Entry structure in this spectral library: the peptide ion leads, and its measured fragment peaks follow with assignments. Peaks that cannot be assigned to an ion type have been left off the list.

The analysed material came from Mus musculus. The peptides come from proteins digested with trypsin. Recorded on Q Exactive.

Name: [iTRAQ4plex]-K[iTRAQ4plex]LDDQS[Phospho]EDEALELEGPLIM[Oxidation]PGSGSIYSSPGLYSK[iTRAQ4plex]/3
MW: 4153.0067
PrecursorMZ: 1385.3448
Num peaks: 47
127.087 55 int(GP-CO)
145.109 115 tag ion
155.081 265 int(GP)
183.149 230 int(PL-CO)
211.144 195 int(PL)
242.114 64 int(PGS)
243.134 99 int(LE)
261.127 49 int(IM[Oxidation])
266.114 109 int(EGP-H2O)
268.166 244 int(GPL)
284.124 64 int(EGP)
291.215 348 y1
302.115 44 int(M[Oxidation]PG)
324.229 128 int(PLI)
378.247 574 y2
381.249 54 int(GPLI)
397.209 44 int(LEGP)
415.201 54 int(IM[Oxidation]PG)
471.263 169 int(PLIM[Oxidation])
541.310 377 y3
543.787 47 b7-H3PO4^2+
601.301 375 b8-H3PO4^2+
645.417 360 b3
650.288 112 b8^2+
654.392 60 y4
665.821 396 b9-H3PO4^2+
701.341 617 b10-H3PO4^2+
711.415 53 y5
714.809 130 b9^2+
750.326 228 b10^2+
750.831 319 b10^2+ isotope
757.880 127 b11-H3PO4^2+
758.383 142 b11-H3PO4^2+ isotope
760.444 494 b4
808.468 999 y6
822.404 294 b12-H3PO4^2+
871.392 120 b12^2+
888.499 116 b5
895.497 190 y7
957.521 52 b6-H3PO4
982.530 219 y8
983.538 220 y8 isotope
1145.588 140 y9
1146.595 154 y9 isotope
1201.589 148 b8-H3PO4
1330.630 63 b9-H3PO4
1401.669 54 b10-H3PO4
Estimated confidence: 0.99